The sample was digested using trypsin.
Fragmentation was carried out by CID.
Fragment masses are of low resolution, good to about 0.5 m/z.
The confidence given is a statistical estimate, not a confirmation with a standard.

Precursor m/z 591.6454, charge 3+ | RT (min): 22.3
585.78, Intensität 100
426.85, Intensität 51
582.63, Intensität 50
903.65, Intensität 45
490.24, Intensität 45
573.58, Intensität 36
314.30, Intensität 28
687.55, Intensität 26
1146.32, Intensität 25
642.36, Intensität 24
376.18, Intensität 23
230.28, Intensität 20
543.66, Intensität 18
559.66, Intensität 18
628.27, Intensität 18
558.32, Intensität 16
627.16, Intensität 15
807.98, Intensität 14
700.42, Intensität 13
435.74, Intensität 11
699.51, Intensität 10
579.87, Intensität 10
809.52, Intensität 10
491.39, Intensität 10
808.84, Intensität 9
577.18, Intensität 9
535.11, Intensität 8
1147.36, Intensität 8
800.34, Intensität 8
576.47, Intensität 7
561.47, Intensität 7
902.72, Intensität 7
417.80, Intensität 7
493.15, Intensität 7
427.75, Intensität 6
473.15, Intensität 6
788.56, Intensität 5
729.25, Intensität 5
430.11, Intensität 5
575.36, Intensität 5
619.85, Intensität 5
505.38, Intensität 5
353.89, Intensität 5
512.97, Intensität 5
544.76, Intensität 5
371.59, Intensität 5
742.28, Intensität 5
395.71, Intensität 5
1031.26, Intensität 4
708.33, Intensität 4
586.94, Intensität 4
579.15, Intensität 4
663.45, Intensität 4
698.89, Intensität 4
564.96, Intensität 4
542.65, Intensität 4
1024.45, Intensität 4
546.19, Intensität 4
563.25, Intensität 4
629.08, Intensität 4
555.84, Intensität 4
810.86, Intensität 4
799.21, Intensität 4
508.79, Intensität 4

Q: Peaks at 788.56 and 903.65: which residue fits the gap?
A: It works out to 115.09, which fits aspartate (D) (residue mass 115.03).

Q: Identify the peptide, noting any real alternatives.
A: [TMT6plex]-SLQETDQDHNK[TMT6plex]
Certainty: 0.99

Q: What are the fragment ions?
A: y3(2+) 314.30, y1 376.18, y5-H2O(2+) 426.85, b2 430.11, y5(2+) 435.74, y2 490.24, y2+i 491.39, y6(2+) 493.15, y7(2+) 543.66, b3 558.32, b8(2+) 573.58, prec-H2O(3+) 585.78, y3 627.16, b9(2+) 642.36, b4 687.55, b10(2+) 699.51, y4 742.28, b5 788.56, b6 903.65, b8 1146.32, b8+i 1147.36